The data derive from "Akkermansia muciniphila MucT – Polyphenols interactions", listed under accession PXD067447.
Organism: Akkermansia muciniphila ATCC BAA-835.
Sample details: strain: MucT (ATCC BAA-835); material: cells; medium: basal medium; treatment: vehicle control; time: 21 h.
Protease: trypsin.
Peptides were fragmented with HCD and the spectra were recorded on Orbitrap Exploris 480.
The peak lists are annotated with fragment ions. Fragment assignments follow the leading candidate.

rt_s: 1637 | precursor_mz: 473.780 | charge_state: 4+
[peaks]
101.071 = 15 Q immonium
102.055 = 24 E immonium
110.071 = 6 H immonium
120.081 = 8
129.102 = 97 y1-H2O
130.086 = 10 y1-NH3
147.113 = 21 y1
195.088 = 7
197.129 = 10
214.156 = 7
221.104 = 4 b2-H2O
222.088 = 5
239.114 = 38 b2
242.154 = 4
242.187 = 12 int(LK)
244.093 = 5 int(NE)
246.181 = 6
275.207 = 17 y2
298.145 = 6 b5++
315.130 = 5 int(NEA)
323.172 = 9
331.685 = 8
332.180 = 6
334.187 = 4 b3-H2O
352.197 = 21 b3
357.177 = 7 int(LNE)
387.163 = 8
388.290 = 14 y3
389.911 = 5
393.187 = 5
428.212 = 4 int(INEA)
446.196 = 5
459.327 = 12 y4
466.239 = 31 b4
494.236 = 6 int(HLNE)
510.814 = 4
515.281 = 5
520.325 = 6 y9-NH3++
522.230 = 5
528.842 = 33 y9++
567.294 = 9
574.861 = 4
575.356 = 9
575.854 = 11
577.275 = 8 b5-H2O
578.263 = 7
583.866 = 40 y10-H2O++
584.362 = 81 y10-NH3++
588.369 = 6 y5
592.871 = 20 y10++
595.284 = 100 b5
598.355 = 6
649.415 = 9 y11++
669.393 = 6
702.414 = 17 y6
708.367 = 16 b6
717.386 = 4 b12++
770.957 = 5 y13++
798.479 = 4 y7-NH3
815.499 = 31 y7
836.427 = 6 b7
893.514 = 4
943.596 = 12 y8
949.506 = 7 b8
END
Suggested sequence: THLNELQLKINEALKK
P(correct): 0.99
Competing matches: none
Mods: none | Calculated mass: 1891.0891 Da | Explained intensity: 82% | Backbone bonds with an ion: 14 of 15 | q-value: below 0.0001 | Species: Akkermansia muciniphila | Observed mass: 1891.091 Da | Order taken from the database: T1-H2